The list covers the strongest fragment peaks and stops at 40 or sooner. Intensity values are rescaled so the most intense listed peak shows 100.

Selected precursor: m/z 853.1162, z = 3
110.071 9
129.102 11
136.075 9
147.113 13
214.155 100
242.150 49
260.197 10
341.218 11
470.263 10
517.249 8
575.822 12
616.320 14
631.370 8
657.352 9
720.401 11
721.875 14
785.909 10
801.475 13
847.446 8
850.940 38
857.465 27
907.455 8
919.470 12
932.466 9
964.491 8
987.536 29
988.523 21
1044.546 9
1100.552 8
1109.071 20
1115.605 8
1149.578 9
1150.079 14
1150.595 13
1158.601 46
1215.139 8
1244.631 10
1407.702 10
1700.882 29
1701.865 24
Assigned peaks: y1 +K = 147.113, y2 +L = 260.197, y5 +LEE = 631.370, y7 +GL = 801.475, y9 +GE = 987.536, y10 +Q = 1115.605, y11 +E = 1244.631, y12 +Y = 1407.702, y15 +PPV = 1700.882, y15++ = 850.940, y16++ +H = 919.470, y18++ +LH = 1044.546, y19++ +E = 1109.071, y20++ +V = 1158.601, y21++ +L = 1215.139, b2 +[Carbamidomethyl]-AL = 242.150, b3 +V = 341.218, b4 +E = 470.263, b6 +LH = 720.401, b7 +H = 857.465, b10++ +PPV = 575.822, b11++ +Y = 657.352, b12++ +E = 721.875, b13++ +Q = 785.909, b16++ +GEG = 907.455, b20++ = 1149.578, y1-H2O = 129.102, y19-NH3++ = 1100.552, y20-NH3++ = 1150.079, a2 = 214.155, prec-NH3+++ = 847.446, int(ELHH) = 517.249, H immonium = 110.071, Y immonium = 136.075
Top candidate: [Carbamidomethyl]-ALVELHHPPVYEQGEGLLEELK (more likely than not)
Neutral mass: 2556.327 Da

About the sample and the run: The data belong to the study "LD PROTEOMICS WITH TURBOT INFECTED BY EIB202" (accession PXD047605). The sample under study is from Scophthalmus maximus. Sample conditions: material: liver lipid droplets; time: 48 hours post-injection; treatment: PBS injection (control). Protease: trypsin. Fragmentation by HCD; spectra measured on Q Exactive HF.